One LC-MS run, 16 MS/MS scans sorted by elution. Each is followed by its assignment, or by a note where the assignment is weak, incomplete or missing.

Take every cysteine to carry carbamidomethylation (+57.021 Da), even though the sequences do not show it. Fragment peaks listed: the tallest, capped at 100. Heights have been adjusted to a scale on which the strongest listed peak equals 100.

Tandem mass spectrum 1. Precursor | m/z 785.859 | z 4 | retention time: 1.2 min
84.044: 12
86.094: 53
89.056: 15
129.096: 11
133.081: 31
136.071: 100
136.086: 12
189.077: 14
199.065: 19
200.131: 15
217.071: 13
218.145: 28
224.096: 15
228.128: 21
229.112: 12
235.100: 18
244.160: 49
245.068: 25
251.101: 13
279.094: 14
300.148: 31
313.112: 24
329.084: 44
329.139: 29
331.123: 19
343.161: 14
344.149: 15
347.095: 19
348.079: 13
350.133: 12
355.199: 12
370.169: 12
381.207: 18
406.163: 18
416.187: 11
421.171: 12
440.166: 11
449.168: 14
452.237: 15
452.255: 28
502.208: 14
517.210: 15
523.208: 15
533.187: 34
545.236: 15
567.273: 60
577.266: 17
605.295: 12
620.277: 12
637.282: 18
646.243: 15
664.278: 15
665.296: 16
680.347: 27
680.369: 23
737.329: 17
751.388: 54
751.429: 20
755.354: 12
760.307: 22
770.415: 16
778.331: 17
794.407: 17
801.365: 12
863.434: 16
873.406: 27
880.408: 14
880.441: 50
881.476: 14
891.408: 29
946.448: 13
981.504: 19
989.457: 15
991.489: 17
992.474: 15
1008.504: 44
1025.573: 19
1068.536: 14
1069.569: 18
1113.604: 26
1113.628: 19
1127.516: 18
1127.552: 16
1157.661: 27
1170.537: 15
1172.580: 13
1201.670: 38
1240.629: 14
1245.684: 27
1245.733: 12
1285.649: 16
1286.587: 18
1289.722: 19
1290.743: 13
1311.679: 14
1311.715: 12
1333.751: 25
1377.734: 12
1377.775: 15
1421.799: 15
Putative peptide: EGCFGLGGLYDEGLGTTQNYQEAIDAYAK, 0.90
Peaks accounted for:
| m/z | ion |
|---|---|
| 84.044 | immonium E-18 |
| 86.094 | immonium L/I |
| 347.095 | b3 |
| 350.133 | DAY internal |
| 381.207 | y3 |
| 421.171 | YQE internal |
| 452.255 | y4 |
| 533.187 | b5-18 |
| 567.273 | y5 |
| 664.278 | b6 |
| 680.369 | y6 |
| 751.388 | y7 |
| 760.307 | b8-18 |
| 778.331 | b8 |
| 873.406 | b9-18 |
| 880.441 | y8 |
| 891.408 | b9 |
| 991.489 | y9-17 |
| 1008.504 | y9 |

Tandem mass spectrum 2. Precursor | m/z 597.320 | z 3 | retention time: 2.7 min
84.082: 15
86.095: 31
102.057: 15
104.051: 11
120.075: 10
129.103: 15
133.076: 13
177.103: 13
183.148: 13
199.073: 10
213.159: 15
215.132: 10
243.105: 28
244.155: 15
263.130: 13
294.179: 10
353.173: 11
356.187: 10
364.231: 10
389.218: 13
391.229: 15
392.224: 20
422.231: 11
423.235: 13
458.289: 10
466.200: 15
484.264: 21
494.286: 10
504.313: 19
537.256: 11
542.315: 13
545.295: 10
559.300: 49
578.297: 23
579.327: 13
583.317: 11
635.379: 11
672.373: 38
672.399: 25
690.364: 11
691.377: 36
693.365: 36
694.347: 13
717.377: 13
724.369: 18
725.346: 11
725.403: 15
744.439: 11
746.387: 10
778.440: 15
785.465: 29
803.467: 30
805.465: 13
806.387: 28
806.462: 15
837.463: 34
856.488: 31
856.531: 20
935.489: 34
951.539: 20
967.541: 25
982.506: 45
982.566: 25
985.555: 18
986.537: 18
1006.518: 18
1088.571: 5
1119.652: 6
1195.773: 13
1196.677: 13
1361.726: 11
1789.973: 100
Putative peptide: unidentified

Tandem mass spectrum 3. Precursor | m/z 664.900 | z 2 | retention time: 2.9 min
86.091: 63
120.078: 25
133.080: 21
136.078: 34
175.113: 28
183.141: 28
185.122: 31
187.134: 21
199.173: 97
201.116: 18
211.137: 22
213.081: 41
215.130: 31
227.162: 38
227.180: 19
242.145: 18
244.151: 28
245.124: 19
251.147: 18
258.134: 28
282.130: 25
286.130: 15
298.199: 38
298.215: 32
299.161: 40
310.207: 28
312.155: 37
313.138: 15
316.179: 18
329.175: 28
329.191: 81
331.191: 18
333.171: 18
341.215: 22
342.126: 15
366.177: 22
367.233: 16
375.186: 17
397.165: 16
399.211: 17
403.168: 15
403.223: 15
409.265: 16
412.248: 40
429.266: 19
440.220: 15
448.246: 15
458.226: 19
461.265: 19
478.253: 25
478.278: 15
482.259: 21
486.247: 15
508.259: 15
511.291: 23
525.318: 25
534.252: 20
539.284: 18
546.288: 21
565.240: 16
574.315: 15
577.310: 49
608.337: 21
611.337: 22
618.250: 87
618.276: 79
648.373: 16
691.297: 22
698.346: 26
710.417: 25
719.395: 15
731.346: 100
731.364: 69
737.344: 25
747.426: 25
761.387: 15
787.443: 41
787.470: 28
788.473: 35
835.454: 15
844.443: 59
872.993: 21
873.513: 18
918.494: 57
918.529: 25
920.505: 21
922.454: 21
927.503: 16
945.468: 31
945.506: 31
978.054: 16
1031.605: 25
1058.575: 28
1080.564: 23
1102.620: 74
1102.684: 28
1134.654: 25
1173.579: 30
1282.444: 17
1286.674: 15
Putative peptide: LLALMPLVFSPK, 0.30
Peaks accounted for:
| m/z | ion |
|---|---|
| 120.078 | immonium F |
| 298.215 | b3 |
| 331.191 | y3 |
| 787.470 | y7 |
| 918.529 | y8 |
| 1031.605 | y9 |
| 1102.620 | y10 |

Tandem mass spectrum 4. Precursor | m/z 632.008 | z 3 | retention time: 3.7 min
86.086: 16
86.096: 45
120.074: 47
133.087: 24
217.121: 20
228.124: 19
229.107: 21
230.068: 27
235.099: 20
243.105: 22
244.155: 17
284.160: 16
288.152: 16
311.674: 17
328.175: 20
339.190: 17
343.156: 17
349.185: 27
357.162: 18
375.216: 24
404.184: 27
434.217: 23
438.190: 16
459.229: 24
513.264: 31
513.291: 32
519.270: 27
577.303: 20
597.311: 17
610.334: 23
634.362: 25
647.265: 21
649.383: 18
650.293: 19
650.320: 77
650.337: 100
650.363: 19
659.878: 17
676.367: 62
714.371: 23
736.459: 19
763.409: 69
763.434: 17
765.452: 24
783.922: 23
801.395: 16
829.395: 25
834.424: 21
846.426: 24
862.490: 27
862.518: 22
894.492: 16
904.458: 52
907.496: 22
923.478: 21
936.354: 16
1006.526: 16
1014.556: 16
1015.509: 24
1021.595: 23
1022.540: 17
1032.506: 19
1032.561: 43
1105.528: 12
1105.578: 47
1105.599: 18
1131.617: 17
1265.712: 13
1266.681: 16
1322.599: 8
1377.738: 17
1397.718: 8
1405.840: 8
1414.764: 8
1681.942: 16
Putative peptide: NRLEHIVQDIVLDMAK, 0.90
Peaks accounted for:
| m/z | ion |
|---|---|
| 86.096 | immonium L/I |
| 349.185 | y3 |
| 459.229 | VLDM internal |
| 577.303 | y5 |
| 650.337 | b5 |
| 650.363 | b11-18^2 |
| 676.367 | y6 |
| 763.409 | b6 |
| 862.490 | b7 |
| 1015.509 | y9-17 |
| 1105.578 | b9 |
| 1131.617 | y10 |

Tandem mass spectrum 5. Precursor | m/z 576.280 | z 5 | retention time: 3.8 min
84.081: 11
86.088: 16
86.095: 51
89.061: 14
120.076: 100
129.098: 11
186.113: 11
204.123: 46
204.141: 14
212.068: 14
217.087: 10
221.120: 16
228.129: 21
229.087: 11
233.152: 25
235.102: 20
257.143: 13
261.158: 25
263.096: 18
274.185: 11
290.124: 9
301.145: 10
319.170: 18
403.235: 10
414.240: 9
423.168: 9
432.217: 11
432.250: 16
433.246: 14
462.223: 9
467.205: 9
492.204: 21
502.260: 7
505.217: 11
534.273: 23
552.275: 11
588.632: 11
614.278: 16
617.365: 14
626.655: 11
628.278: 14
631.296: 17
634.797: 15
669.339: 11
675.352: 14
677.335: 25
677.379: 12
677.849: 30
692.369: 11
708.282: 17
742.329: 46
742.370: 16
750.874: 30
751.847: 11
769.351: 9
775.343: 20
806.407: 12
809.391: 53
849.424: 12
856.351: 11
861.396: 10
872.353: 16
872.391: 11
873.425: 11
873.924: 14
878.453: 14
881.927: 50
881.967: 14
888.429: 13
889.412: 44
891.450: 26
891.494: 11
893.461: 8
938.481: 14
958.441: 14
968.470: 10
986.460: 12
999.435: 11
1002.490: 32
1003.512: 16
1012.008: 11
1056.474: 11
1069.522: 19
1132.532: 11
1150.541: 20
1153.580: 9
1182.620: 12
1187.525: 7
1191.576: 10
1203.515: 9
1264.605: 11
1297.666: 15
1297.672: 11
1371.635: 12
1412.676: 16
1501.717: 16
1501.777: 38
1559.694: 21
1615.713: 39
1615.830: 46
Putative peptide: INNTHFQFLFDFGMRMNFGKLDGK, 0.90
Peaks accounted for:
| m/z | ion |
|---|---|
| 84.081 | immonium K-17 |
| 86.095 | immonium L/I |
| 414.240 | y4-18 |
| 432.250 | y4 |
| 617.365 | y6 |
| 677.335 | y12^2 |
| 742.370 | y13-17^2 |
| 750.874 | y13^2 |
| 873.425 | y15-17^2 |
| 873.924 | y15-17^2 iso1 |
| 881.927 | y15^2 |
| 938.481 | y16^2 |
| 1002.490 | b8 |
| 1003.512 | y17-17^2 |
| 1012.008 | y17^2 |
| 1150.541 | b19-18^2 |

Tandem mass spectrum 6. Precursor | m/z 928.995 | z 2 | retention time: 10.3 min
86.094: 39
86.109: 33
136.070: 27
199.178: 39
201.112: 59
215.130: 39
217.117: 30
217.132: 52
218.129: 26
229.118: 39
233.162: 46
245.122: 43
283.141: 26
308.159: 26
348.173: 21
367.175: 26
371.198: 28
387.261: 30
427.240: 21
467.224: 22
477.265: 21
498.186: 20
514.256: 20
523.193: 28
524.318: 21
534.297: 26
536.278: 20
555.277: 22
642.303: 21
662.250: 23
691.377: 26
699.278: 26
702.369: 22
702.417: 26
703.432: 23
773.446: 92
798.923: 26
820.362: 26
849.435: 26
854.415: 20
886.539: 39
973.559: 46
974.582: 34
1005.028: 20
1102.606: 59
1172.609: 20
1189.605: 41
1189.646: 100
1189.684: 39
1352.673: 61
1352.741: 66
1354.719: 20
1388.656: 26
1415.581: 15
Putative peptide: IFPFYSESLASVEVLR, 0.90
Peaks accounted for:
| m/z | ion |
|---|---|
| 86.094 | immonium L/I |
| 233.162 | a2 |
| 702.417 | y6 |
| 773.446 | y7 |
| 798.923 | y14^2 |
| 886.539 | y8 |
| 973.559 | y9 |
| 1102.606 | y10 |
| 1172.609 | y11-17 |
| 1189.646 | y11 |

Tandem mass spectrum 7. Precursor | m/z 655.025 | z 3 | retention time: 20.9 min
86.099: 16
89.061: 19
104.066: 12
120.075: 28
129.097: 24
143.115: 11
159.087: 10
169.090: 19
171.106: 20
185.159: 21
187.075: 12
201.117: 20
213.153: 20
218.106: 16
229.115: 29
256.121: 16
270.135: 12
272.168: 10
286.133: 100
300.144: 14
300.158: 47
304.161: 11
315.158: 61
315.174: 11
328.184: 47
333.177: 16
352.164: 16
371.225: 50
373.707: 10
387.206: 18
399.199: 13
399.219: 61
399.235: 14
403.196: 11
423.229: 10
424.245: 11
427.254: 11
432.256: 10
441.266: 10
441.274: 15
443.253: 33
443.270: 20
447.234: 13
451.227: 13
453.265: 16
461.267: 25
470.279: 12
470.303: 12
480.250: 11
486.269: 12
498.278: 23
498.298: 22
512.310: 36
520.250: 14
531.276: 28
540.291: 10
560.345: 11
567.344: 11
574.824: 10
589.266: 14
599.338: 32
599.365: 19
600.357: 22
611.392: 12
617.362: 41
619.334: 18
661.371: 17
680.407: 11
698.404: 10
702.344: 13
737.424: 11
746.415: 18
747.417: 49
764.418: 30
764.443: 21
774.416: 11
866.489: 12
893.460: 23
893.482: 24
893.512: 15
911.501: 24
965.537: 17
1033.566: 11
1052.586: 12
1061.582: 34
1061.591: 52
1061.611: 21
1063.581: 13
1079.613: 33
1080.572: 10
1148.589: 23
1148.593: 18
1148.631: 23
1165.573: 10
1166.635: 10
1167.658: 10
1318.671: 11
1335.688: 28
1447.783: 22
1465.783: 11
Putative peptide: no peptide assigned

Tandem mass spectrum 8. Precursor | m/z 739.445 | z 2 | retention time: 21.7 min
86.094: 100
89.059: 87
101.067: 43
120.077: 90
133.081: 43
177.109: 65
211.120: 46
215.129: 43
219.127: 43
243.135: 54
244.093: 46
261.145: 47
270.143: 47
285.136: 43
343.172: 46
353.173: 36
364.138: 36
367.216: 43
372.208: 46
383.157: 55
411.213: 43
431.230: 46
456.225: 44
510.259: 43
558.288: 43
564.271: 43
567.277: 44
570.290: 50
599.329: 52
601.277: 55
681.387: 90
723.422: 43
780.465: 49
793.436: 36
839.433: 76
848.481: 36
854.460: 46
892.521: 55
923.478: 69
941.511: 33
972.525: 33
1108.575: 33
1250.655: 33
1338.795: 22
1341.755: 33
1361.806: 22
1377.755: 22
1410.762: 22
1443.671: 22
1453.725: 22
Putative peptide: no confident match

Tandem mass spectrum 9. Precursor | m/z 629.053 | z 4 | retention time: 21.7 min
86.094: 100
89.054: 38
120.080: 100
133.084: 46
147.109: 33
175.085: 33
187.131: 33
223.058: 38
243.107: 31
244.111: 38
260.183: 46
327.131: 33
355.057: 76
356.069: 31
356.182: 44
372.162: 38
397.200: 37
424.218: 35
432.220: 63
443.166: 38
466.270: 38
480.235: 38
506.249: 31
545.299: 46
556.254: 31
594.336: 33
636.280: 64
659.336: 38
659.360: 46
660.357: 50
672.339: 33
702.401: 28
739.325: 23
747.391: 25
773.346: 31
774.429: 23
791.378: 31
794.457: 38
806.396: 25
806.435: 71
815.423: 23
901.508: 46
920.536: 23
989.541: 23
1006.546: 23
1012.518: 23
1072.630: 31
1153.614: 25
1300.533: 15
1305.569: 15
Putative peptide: no confident match

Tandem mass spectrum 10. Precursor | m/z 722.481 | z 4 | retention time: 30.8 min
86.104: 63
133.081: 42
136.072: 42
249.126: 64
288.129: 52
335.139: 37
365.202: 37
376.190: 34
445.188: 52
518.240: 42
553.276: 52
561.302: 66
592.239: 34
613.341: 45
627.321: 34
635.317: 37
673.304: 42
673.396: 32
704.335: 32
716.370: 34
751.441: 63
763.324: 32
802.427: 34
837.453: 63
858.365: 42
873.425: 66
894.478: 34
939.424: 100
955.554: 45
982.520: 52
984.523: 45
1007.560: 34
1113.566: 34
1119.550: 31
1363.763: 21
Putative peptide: no confident match

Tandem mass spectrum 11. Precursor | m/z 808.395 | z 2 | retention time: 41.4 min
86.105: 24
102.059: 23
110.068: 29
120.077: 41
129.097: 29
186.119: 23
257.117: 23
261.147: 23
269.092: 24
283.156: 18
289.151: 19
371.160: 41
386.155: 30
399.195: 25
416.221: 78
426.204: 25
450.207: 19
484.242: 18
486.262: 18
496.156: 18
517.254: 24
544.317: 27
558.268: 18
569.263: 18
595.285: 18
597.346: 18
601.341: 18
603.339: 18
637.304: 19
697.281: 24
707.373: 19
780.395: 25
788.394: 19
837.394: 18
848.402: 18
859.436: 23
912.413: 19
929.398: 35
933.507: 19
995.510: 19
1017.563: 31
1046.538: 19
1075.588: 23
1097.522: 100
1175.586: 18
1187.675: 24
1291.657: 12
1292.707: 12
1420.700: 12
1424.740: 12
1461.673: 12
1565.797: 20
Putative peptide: no reliable match

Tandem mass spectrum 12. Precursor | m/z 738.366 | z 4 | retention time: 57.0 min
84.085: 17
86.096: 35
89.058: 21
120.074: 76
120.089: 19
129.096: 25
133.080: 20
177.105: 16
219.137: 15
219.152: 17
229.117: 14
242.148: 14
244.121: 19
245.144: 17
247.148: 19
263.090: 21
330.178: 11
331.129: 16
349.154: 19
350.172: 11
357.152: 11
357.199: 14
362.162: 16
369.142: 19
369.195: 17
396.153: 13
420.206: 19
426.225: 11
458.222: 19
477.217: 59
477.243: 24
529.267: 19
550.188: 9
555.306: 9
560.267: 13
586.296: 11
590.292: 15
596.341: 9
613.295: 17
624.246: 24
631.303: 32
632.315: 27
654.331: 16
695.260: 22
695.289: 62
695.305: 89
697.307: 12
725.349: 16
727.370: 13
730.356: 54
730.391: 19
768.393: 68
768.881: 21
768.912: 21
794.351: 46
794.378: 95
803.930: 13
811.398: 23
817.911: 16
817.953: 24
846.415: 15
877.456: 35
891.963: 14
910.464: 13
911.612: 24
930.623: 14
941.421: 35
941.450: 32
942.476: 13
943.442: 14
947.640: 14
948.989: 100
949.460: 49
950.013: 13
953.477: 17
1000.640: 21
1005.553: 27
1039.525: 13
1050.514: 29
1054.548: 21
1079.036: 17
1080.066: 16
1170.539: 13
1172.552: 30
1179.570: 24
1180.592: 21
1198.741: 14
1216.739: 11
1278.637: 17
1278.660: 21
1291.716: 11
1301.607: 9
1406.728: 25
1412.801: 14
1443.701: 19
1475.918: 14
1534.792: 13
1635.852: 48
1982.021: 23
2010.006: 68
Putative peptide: IDKPAAEPDRVVDEVFDLFVAM(+15.99)GASDK, 0.90
Peaks accounted for:
| m/z | ion |
|---|---|
| 86.096 | immonium L/I |
| 229.117 | b2 |
| 420.206 | y4 |
| 560.267 | y6-64 |
| 596.341 | b6 |
| 631.303 | y7-64 |
| 695.305 | y7 |
| 768.393 | b14^2 |
| 794.378 | y8 |
| 817.911 | b15^2 |
| 941.450 | y9 |
| 948.989 | b17^2 |
| 1079.036 | b19^2 |
| 1291.716 | b12 |
| 1406.728 | b13 |
| 1982.021 | a18 |
| 2010.006 | b18 |

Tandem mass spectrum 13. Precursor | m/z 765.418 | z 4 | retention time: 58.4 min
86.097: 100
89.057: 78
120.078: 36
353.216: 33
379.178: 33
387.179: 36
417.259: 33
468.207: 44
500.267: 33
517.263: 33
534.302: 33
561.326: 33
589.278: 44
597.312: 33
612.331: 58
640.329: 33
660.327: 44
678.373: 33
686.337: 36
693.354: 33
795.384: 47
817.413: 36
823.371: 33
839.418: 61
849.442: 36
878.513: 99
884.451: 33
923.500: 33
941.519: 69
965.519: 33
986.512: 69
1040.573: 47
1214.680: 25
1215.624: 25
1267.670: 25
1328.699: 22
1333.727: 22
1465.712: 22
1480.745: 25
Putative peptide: none found

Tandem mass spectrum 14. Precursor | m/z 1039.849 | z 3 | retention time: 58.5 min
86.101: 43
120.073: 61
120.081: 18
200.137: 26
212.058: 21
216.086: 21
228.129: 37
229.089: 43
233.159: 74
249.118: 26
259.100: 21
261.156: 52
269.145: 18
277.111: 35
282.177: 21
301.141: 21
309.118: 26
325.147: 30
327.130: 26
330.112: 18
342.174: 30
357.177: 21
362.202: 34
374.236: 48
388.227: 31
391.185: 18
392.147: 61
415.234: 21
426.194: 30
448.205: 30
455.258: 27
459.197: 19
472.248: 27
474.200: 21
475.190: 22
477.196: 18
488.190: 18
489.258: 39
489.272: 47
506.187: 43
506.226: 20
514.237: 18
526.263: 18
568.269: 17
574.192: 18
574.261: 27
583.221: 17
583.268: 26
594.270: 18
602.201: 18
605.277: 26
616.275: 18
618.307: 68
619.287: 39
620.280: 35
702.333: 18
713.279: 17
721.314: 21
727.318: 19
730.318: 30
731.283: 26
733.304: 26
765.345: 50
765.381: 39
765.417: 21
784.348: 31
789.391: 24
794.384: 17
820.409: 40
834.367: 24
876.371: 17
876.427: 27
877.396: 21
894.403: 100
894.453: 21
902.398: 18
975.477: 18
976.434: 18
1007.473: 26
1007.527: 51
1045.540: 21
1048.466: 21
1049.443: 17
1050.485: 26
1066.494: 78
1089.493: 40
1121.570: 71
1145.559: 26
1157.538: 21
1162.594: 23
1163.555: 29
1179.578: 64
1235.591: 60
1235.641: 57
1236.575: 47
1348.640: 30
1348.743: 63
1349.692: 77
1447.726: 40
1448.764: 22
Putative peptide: FLTAQNYNNIFENTVLNNLEFEDNLK, 0.90
Peaks accounted for:
| m/z | ion |
|---|---|
| 120.081 | immonium F |
| 261.156 | b2 |
| 301.141 | y5-17^2 |
| 342.174 | NNI internal |
| 357.177 | NLE internal |
| 362.202 | b3 |
| 374.236 | y3 |
| 415.234 | b4-18 |
| 455.258 | LNNL internal |
| 472.248 | y4-17 |
| 489.272 | y4 |
| 506.187 | FEDN internal |
| 618.307 | y5 |
| 765.381 | y6 |
| 820.409 | b7-18 |
| 877.396 | y7-17 |
| 894.403 | y7 |
| 1048.466 | b9-18 |
| 1066.494 | b9 |
| 1179.578 | b10 |
| 1235.591 | y10 |
| 1447.726 | y12 |

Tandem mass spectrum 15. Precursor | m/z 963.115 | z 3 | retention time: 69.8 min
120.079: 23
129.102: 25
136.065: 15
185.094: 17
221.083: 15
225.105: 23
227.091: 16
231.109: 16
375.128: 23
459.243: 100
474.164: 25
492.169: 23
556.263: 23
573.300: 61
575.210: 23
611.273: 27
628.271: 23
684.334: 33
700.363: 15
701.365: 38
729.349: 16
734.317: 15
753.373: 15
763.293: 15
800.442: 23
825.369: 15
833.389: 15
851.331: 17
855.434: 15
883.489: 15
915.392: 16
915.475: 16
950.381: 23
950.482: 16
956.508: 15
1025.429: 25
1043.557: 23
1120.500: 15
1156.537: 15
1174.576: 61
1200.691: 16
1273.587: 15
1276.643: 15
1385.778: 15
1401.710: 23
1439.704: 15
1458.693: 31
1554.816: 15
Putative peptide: not identified

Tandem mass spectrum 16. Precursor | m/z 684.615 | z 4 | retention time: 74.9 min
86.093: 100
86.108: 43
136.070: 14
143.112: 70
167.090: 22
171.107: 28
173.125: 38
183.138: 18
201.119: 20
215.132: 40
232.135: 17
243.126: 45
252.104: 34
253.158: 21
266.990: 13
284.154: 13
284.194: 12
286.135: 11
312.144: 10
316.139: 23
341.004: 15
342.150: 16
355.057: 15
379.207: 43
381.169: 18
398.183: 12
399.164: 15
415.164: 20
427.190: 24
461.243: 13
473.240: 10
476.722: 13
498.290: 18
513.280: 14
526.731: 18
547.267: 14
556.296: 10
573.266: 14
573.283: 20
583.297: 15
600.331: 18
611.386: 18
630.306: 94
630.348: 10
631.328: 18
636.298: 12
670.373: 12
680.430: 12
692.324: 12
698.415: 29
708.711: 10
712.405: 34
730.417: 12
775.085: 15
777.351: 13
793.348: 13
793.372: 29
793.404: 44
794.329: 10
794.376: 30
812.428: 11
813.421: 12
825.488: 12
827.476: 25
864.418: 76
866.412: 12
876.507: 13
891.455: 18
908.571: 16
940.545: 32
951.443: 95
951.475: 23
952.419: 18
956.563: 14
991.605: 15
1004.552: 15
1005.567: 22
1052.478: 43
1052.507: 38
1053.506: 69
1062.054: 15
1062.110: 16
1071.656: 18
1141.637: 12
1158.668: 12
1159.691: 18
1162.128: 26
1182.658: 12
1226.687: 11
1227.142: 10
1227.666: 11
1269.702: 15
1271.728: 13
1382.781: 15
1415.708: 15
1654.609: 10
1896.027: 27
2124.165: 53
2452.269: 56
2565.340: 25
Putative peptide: no confident match

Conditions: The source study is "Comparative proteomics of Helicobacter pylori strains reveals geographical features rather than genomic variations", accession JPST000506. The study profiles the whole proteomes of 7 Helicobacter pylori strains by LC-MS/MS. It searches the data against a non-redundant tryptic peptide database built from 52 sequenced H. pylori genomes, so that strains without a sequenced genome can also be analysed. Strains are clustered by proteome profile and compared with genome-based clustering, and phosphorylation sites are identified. Conditions of this sample: organism: Helicobacter pylori. The digestion used trypsin.